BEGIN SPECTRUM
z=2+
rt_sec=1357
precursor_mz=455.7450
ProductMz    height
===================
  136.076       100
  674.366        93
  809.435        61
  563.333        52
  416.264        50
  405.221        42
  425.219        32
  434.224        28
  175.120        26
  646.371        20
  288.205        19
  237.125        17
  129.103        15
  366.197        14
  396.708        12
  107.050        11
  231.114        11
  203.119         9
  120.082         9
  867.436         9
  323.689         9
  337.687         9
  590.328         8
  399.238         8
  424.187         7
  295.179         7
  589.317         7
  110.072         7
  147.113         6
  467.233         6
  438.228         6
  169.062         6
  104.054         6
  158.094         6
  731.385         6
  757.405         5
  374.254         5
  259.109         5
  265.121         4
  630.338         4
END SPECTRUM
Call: TYT[-18.0106]FQLR
Confidence: highly likely
Modified residues: dehydration on T3
Chemical formula: C43H63N11O11
Monoisotopic mass: 909.4709 Da
Mass error: +5.0 ppm
Bond coverage: 6 of 6
Neutral mass: 909.475 Da
Order not shown by the fragments: none
Peak labels: {"120.082": "F immonium", "136.076": "Y immonium", "158.094": "y1-NH3+", "175.120": "y1+", "203.119": "int T[-18.0106]F-CO", "231.114": "int T[-18.0106]F", "237.125": "a2+", "265.121": "b2+", "288.205": "y2+", "323.689": "y5++", "396.708": "y6-NH3++", "399.238": "y3-NH3+", "405.221": "y6++", "416.264": "y3+", "563.333": "y4+", "646.371": "y5+", "809.435": "y6+"}

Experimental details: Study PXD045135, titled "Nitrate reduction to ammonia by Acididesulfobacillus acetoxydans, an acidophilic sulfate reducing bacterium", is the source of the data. The analysed material came from Acididesulfobacillus acetoxydans. Conditions of this sample: strain: DSM 29876; material: cells; medium: anoxic basal medium with glycerol and yeast extract; time: mid-exponential phase; treatment: nitrate as electron acceptor (20 mM nitrate). Digested with trypsin. Mass spectrometer Orbitrap Exploris 480, fragmentation HCD.